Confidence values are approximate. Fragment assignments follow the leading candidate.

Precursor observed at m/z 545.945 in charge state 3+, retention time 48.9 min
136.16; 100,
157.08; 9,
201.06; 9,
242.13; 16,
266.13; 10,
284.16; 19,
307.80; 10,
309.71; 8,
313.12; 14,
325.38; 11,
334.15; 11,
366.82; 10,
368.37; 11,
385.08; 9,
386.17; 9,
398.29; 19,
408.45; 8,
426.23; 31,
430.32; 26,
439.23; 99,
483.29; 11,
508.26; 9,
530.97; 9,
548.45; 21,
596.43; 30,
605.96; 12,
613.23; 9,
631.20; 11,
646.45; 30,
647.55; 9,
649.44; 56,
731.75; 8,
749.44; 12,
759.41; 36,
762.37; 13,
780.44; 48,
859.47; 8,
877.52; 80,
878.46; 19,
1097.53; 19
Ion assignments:
  284.16 y2 +HK
  548.45 y4 +YT
  649.44 y5 +T
  325.38 y5 2+
  780.44 y6 +M
  877.52 y7 +P
  439.23 y7 2+
  1097.53 y9 +GY
  366.82 y9 3+
  605.96 y10 2+ +I
  426.23 b5
  596.43 b7 +IG
  759.41 b8 +Y
  859.47 y7-H2O
  430.32 y7-H2O 2+
  398.29 a5 or y10-H2O 3+
  762.37 y14 2+ or y6-H2O
  136.16 Imm-Y
  878.46 y7 M+1
Best hit: IPSGAIGYPMTYTHK [99%]
PTMs: none
Calculated monoisotopic mass: 1634.8127 Da
Explained intensity: 74%
Cleavages seen: 8 of 14

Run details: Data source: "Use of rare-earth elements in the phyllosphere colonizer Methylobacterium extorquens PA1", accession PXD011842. The sample is from Methylorubrum extorquens PA1. The study examines how rare-earth elements such as La3+ regulate methanol dehydrogenases and other proteins in the phyllosphere bacterium Methylobacterium extorquens PA1. Proteomes of bacteria recovered from Arabidopsis thaliana leaves (in planta) were compared with those of bacteria grown on plates, and La3+-regulated proteins were identified in defined media. Sample details: strain: PA1; material: bacterial cells. Proteins were digested with trypsin. Precursors were fragmented using HCD; instrument: Orbitrap Fusion. Fragment masses are of low resolution, good to about 0.5 m/z.